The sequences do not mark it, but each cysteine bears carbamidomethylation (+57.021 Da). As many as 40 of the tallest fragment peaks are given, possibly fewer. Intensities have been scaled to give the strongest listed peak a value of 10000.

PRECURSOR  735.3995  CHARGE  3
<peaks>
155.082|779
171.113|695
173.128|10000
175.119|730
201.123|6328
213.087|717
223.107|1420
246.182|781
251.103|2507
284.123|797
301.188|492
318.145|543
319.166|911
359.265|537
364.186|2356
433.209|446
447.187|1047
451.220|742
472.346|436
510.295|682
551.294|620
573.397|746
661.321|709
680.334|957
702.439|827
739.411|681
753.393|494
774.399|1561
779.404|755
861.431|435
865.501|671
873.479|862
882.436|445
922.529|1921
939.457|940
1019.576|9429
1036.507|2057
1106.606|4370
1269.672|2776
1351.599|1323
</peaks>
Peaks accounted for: 171.11 b2+, 301.19 y3+, 433.21 y8-NH3++, 753.39 y7+, 882.44 y8+, 939.46 y9+, 1036.51 y10+
Assignment: VAVASGLKLTEVPGEAAFYGPK
How sure: 0.90
Chemical formula: C102H162N24O30
Backbone bonds with an ion: 6 of 21
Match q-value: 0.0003
Neutral mass: 2203.177 Da
Probable second peptide in the scan: IAGGVAGNVIPDACEVEVNYR [z=3] - 175.12 y1+, 551.29 y4+, 680.33 y5+, 739.41 b9+, 779.40 y6+, 1351.60 y11+

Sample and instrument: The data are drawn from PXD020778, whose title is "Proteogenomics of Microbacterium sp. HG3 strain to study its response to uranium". Organism(s): Microbacterium sp. Experimental condition: strain: HG3. The digesting enzyme was trypsin. These spectra were measured on Q Exactive HF.